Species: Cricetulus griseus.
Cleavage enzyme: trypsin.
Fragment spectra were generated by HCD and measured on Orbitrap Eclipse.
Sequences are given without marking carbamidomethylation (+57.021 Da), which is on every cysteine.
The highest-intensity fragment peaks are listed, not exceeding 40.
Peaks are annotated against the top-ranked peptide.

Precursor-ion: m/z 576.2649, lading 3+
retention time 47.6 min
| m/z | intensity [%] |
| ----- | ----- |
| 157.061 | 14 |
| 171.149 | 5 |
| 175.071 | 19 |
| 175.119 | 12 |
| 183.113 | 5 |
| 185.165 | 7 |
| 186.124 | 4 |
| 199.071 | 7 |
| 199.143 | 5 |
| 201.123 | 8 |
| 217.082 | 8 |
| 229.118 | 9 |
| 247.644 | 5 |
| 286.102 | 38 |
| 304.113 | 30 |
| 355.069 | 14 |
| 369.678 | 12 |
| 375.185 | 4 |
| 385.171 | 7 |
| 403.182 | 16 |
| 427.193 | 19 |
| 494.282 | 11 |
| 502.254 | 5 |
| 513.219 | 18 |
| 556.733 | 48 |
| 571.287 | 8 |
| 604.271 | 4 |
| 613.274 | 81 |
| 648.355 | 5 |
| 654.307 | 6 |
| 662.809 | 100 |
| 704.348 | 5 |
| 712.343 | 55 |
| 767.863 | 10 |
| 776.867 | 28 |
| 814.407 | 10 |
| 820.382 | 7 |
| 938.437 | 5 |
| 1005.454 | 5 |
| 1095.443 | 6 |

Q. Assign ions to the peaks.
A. b(2)-H2O (157.061), int VV-CO (171.149), b(2) (175.071), y(1) (175.119), int LS-H2O (183.113), int SE-H2O (199.071), int VV (199.143), int LS (201.123), int SE (217.082), int EV (229.118), y(3)++ (247.644), b(3)-H2O (286.102), b(3) (304.113), y(5)++ (369.678), a(4) (375.185), b(4)-H2O (385.171), b(4) (403.182), y(6)++ (427.193), y(3) (494.282), b(5) (502.254), y(8)++ (513.219), y(9)++ (556.733), y(10)-H2O++ (604.271), y(10)++ (613.274), y(11)++ (662.809), y(12)++ (712.343), y(13)-H2O++ (767.863), y(13)++ (776.867), y(14)++ (820.382)

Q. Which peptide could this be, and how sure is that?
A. SSEVVLSGDDEDYRR
Estimated confidence: 0.99
Other contenders: none

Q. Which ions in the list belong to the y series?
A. y1, y3, y5, y6, y8, y9, y10, y11, y12, y13 and y14.

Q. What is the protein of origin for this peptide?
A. Neuroblast differentiation-associated protein AHNAK isoform X20 (Ahnak, A0A9J7GVT0), residues 110 to 124; the same sequence is also encoded elsewhere (other genes: 1).

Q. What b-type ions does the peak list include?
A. b2, b3, b4 and b5.

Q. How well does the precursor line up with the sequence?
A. With a calculated m/z of 576.2675, the error comes to -4.5 ppm.